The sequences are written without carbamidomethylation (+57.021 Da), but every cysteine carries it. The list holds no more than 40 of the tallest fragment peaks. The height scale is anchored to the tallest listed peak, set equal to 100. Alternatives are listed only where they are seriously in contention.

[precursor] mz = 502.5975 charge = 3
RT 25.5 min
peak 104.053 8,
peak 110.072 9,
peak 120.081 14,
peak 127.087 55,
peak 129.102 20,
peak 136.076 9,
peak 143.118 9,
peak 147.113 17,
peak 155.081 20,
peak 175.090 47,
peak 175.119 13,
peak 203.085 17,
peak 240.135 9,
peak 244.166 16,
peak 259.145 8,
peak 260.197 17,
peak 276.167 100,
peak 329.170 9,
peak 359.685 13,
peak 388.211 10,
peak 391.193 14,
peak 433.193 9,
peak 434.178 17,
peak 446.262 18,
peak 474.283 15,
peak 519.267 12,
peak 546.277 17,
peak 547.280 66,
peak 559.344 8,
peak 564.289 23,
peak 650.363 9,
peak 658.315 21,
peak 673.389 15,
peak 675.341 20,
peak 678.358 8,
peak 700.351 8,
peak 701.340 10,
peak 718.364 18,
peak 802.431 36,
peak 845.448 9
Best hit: QQHGIPGLQGVDTR, 99%
Mods: none
Calculated monoisotopic mass: 1504.7746 Da
Precursor mass error: -2.6 ppm
Intensity explained: 58%
Bond coverage: 8 of 13
Protein's organism: Homo sapiens
Precursor neutral mass: 1504.771 Da
Assignments:
110.072	imm H
127.087	int(PG-CO)
155.081	int(PG)
175.119	y1
276.167	y2
329.170	y6-H2O^2
359.685	b7^2
391.193	y3
433.193	b4-H2O
434.178	b4-NH3
546.277	b5-H2O
547.280	y5
564.289	b5
658.315	y6-NH3
675.341	y6
700.351	b7-H2O
701.340	b7-NH3
718.364	b7
845.448	y8

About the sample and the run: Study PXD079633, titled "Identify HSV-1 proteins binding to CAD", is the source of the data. Sample species: Homo sapiens. Anti-Flag or IgG agarose pull-down from HSV-1-infected HEK293T expressing Flag-CAD; on-bead DTT/IAA reduction-alkylation, trypsin digestion, C18 desalting; C18 PepMap nanoLC, Q Exactive positive mode, top-14 DDA; Proteome Discoverer SEQUEST with Minora label-free quantification. Sample conditions: strain: HEK293T; material: cell lysate; genotype: overexpression of Flag-tagged CAD; treatment: HSV-1 infection. The digestion used trypsin. Instrument = Q Exactive; fragmentation = HCD.